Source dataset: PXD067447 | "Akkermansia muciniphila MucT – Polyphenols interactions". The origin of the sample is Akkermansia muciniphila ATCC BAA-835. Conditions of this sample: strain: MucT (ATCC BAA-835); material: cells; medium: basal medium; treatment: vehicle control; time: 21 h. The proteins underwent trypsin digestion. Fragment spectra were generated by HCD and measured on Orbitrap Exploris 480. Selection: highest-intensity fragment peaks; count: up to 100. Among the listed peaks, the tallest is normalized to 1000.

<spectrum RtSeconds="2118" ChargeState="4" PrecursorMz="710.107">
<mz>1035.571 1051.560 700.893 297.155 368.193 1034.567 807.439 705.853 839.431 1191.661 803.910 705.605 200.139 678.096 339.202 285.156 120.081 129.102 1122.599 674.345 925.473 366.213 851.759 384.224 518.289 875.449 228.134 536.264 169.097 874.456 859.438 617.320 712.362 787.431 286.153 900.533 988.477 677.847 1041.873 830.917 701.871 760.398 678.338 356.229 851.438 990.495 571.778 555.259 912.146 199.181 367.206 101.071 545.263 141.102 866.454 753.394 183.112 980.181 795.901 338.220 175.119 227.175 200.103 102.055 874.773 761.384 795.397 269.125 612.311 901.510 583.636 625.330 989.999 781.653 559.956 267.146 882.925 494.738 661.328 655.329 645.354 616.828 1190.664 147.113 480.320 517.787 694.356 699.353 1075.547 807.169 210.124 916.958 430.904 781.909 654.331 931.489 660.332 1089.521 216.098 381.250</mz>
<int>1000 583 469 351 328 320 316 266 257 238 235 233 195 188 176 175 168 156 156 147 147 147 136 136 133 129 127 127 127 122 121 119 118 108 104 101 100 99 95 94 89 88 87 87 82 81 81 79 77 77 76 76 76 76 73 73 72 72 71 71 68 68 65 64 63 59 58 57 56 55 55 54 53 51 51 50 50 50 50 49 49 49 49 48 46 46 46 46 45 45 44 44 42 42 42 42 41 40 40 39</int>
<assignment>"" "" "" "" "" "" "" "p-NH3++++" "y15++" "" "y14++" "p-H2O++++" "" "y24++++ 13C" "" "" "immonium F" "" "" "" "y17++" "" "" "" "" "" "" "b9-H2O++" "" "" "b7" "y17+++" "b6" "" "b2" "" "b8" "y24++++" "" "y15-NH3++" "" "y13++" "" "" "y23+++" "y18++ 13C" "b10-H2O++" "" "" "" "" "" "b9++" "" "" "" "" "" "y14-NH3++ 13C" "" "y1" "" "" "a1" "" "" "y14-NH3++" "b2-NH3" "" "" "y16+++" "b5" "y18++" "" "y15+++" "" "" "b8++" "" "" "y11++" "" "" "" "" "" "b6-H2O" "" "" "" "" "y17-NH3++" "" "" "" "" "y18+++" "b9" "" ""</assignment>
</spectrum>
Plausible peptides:
  ERPELSFETAASTEALAERMRGMVR [highly likely, 90%]
Cleavages seen: 12 of 24; Protein: Lipid-A-disaccharide synthase (Amuc_2052, B2UP91); Residues: 214-238; Order not shown by the fragments: P3-L5, T13-E14, A15-V24
Apparently also in the isolation window: QVGVPAIVVYMNK (2+), giving 147.113: y1, 228.134: b2, 285.156: b3, 384.224: b4, 555.259: y4, 654.331: y5, 753.394: y6, 1034.567: y9, 1190.664: y11